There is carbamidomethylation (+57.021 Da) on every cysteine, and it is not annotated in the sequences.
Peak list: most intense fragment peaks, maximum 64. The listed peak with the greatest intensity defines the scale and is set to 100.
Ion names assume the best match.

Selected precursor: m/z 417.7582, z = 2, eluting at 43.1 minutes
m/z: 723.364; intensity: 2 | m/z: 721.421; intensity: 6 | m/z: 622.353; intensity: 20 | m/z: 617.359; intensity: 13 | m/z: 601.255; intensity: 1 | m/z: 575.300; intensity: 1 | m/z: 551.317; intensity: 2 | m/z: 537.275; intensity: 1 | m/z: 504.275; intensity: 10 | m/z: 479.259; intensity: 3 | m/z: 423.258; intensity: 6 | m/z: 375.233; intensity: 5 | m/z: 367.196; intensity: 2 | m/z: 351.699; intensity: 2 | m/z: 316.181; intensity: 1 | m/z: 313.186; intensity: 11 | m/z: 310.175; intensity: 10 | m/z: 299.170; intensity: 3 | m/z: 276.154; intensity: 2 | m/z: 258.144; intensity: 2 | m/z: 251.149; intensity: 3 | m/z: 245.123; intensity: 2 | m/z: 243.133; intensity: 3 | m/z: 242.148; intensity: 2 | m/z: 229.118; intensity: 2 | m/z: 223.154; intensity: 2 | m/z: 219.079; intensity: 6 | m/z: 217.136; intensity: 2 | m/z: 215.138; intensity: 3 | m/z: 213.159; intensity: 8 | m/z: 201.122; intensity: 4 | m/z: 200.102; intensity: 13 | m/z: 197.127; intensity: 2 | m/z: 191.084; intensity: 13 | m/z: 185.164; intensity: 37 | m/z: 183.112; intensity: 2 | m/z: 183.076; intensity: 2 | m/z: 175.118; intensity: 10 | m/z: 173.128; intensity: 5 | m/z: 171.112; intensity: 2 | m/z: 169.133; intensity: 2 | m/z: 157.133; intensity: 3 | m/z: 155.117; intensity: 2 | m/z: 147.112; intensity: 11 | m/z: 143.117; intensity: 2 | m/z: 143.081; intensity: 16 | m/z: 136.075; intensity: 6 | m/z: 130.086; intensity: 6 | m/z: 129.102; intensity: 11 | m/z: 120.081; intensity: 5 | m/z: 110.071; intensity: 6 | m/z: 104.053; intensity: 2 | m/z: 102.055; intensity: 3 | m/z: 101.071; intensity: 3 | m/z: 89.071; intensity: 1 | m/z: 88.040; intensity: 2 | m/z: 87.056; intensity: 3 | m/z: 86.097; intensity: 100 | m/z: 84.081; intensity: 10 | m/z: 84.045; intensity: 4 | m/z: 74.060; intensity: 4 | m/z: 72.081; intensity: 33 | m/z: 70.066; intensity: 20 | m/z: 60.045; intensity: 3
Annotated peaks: y1 (147.112), y2 (310.175), y3 (423.258), y4 (551.317), y5 (622.353), y6 (721.421), b2 (213.159), y1-H2O (129.102), y1-NH3 (130.086), a2 (185.164), internal VA-CO (143.117), internal VA (171.112), internal AQ (200.102), internal QL (242.148), internal VAQ (299.170), internal AQL (313.186), immonium V (72.081), immonium Q-NH3 (84.045), immonium K-NH3 (84.081), immonium L/I (86.097), immonium Q (101.071), immonium Y (136.075)
Proposed peptides: {"LVAQLYK": "99%"}
Chemical formula: C40H67N9O10; Theoretical neutral mass: 833.5011 Da; Precursor mass error: +0.9 ppm; Explained intensity: 64%; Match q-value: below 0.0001; From protein: Citrate synthase (CS, A0A0B4KJH3); Protein positions: 379-385; Stretches of unproven order: none

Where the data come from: The sample material stems from Sparus aurata. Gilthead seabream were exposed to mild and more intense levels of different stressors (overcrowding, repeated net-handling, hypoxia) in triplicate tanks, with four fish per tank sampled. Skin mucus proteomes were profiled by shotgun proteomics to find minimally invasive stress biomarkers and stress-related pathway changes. The sample: material: skin mucus; treatment: hypoxia. Digestion was done with trypsin. Instrument | Q Exactive.